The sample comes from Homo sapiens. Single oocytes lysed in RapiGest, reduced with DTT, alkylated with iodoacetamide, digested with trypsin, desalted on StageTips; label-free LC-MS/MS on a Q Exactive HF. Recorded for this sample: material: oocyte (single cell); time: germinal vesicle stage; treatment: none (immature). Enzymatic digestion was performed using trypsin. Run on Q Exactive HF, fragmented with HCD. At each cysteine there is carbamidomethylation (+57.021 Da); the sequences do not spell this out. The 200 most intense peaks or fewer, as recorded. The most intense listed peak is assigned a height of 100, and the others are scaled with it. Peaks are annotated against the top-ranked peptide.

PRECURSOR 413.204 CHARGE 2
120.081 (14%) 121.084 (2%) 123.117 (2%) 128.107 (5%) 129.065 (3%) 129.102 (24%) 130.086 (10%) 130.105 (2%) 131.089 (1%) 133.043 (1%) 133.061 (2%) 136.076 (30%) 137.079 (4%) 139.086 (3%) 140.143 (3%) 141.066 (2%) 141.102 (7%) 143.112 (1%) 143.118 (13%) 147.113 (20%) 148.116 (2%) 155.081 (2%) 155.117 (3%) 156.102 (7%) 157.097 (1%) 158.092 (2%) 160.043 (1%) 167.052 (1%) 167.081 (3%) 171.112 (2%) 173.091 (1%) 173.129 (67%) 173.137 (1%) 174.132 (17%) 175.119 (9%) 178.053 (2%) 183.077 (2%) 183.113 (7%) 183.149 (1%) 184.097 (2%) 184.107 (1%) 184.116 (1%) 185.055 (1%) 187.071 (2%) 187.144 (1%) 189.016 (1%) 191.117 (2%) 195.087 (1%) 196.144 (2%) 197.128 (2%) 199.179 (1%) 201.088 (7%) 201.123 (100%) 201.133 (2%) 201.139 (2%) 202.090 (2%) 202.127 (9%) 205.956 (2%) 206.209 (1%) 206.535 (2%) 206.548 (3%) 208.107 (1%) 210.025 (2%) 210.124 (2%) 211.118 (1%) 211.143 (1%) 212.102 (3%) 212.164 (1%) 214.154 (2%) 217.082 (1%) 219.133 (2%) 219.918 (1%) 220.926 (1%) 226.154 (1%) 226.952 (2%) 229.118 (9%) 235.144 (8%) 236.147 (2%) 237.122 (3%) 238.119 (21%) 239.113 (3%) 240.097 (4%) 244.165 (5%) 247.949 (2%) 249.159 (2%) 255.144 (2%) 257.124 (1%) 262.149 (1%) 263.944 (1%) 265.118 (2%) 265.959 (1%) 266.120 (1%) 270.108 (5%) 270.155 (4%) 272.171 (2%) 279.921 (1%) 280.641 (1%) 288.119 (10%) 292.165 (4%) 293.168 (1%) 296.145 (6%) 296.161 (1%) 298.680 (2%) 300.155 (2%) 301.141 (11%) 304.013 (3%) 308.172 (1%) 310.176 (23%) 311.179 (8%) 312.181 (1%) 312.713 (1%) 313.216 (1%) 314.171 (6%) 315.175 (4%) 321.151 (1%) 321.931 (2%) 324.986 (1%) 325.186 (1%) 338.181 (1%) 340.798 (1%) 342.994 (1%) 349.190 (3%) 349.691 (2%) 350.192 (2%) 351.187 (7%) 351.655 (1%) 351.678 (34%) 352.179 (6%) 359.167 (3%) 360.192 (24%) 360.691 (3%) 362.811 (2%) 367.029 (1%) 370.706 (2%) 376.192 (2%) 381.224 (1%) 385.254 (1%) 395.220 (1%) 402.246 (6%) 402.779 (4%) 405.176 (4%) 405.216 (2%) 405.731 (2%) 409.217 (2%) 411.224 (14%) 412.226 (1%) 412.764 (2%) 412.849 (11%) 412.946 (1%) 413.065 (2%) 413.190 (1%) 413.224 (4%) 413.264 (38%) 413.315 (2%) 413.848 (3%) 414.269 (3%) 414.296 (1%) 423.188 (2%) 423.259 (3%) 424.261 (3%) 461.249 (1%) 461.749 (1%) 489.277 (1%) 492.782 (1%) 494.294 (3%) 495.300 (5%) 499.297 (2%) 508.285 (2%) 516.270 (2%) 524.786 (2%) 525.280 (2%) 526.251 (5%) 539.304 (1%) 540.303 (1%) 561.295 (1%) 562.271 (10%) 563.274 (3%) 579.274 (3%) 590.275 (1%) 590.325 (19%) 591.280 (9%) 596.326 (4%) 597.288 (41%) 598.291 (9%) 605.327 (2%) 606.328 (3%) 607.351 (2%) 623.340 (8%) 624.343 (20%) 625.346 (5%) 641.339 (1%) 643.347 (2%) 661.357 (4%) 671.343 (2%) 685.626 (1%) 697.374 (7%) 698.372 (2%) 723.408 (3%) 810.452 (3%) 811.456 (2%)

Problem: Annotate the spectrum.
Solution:
- 201.123: a_2
- 597.288: y_5
- 136.076: immonium Y
- 129.102: y_1-H2O
- 310.176: y_2
- 147.113: y_1
- 411.224: y_3
- 130.086: y_1-NH3
- 288.119: int ADT
- 598.291: y_5 isotope
- 229.118: b_2
- 311.179: y_2 isotope
- 526.251: y_4
- 270.108: int ADT-H2O
- 137.079: immonium Y isotope
- 292.165: y_2-H2O
- 579.274: y_5-H2O
- 130.105: y_1-H2O isotope
- 148.116: y_1 isotope
- 300.155: b_3
- 412.226: y_3 isotope
- 293.168: y_2-H2O isotope
- 312.181: y_2 2nd isotope
- 131.089: y_1-NH3 isotope

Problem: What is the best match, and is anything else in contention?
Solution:
#1 DIADTYK (98%)
Probably mixed in: GLQQITGHGGLR, 3+, precursor 412.90. Ions: b_2 171.112, y_1 175.119, y_4 402.246, y_5 539.304, y_6 596.326, y_7 697.374